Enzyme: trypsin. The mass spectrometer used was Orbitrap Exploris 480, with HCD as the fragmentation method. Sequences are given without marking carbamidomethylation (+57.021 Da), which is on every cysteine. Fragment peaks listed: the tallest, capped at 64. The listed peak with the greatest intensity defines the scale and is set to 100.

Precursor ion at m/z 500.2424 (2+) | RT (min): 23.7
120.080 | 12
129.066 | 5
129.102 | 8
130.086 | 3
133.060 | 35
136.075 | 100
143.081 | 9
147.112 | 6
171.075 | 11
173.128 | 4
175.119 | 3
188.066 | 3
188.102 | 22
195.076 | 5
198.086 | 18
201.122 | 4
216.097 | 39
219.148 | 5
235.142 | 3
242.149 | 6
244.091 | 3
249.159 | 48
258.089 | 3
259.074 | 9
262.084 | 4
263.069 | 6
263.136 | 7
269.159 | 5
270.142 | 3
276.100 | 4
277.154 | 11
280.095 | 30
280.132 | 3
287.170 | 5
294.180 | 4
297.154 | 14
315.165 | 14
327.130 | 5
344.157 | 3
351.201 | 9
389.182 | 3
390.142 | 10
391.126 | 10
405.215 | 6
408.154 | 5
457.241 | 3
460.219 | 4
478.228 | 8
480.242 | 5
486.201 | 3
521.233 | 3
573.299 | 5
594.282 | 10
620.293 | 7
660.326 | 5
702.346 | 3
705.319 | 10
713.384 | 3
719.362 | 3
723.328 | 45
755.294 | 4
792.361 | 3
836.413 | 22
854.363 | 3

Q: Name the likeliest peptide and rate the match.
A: YLENEGFK - firm, 99%

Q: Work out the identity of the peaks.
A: 120.08 -> F immonium | 129.10 -> y1-H2O | 130.09 -> y1-NH3 | 136.08 -> Y immonium | 147.11 -> y1 | 216.10 -> int EN-CO | 244.09 -> int EN | 249.16 -> a2 | 277.15 -> b2 | 294.18 -> y2 | 351.20 -> y3 | 480.24 -> y4 | 594.28 -> y5 | 705.32 -> y6-H2O | 723.33 -> y6 | 836.41 -> y7

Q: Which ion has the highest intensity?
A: m/z 136.075 is identified as Y immonium, representing the immonium ion of tyrosine.